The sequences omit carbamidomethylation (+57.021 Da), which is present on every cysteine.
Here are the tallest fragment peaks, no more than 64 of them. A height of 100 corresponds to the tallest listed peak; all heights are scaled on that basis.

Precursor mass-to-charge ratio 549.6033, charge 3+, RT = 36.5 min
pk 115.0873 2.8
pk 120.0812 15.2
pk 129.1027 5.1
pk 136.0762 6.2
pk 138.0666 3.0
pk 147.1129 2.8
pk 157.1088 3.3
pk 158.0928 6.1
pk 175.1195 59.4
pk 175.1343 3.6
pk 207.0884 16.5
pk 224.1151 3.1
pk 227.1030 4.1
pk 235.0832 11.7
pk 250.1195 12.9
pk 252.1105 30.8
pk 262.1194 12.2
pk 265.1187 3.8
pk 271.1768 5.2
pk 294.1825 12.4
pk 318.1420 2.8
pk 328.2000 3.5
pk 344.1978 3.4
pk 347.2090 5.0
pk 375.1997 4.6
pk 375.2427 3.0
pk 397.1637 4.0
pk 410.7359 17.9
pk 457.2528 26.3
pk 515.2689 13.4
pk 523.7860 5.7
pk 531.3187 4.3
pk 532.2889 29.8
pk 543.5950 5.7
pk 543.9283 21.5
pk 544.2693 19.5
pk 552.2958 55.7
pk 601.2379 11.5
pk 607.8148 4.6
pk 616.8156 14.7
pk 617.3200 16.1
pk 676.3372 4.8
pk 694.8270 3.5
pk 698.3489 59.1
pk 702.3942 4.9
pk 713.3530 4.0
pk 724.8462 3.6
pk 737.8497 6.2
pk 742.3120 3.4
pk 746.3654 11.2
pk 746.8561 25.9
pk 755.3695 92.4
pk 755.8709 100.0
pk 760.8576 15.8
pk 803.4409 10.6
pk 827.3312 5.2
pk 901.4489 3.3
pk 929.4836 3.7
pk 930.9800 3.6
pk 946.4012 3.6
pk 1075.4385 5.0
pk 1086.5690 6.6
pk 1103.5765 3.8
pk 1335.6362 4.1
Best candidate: HNYEGPETSTSLRR
Confidence in the match: 99%
Could also be: none
PTMs: none
Precursor mass error: +4.4 ppm
Explained intensity: 69%
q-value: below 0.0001
Order taken from the database: P6-E7, T8-R13
Fragment annotation: imm(Y) = 136.0762, y1-H2O = 157.1088, y1-NH3 = 158.0928, y1 = 175.1195, a2 = 224.1151, int. PE = 227.1030, b2-NH3 = 235.0832, b2 = 252.1105, b3-H2O = 397.1637, y7^2 = 410.7359, y9-NH3^2 = 515.2689, y9^2 = 523.7860, precursor-H2O^3 = 543.5950, precursor-NH3^3 = 543.9283, y10^2 = 552.2958, b5 = 601.2379, y11-H2O^2 = 607.8148, y11^2 = 616.8156, y11^2 iso1 = 617.3200, y12^2 = 698.3489, y6-NH3 = 702.3942, y13-H2O^2 = 746.3654, y13-NH3^2 = 746.8561, y13^2 = 755.3695, y13^2 iso1 = 755.8709, y7-NH3 = 803.4409, b7 = 827.3312, y10 = 1103.5765

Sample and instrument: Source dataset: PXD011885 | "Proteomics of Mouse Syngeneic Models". Source species: Mus musculus. The sample: strain: A20; tumor type: B cell lymphoma; extract: membrane-enriched fraction. The digestion used trypsin. Note that the data were acquired on Q Exactive with HCD fragmentation.